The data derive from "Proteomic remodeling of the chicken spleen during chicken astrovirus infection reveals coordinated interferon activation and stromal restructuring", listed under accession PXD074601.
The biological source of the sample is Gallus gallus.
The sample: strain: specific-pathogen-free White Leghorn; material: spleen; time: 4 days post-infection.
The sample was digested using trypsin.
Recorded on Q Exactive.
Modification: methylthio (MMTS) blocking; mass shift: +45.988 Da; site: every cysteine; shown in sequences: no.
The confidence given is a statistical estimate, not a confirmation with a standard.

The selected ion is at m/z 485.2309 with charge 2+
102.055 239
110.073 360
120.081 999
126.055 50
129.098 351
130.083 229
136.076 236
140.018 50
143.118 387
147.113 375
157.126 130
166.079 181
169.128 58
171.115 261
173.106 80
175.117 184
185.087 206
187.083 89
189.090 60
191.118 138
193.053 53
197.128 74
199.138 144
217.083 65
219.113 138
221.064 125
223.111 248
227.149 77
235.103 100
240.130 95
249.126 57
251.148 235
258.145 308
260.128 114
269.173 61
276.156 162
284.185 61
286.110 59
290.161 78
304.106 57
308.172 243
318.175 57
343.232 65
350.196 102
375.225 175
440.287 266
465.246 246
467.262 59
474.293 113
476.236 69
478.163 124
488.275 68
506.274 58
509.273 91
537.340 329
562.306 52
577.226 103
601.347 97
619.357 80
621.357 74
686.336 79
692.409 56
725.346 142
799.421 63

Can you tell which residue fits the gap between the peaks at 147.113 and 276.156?
The step is 129.043; glutamate (E) has residue mass 129.043 and matches it.

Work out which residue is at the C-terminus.
Lysine, i.e. K.

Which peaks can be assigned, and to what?
147.113 y1 +K | 276.156 y2 +E | 375.225 y3 +V | 474.293 y4 +V | 621.357 y5 +F | 258.145 y2-H2O | 478.163 b4-H2O | 577.226 b5-H2O | 102.055 imm. E | 120.081 imm. F

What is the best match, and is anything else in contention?
QCAFVVEK
Confidence in the match: 99%
Next best: n/a

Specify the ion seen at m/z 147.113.
m/z 147.113 is due to y1, that is, the last residue (K), charge 1+.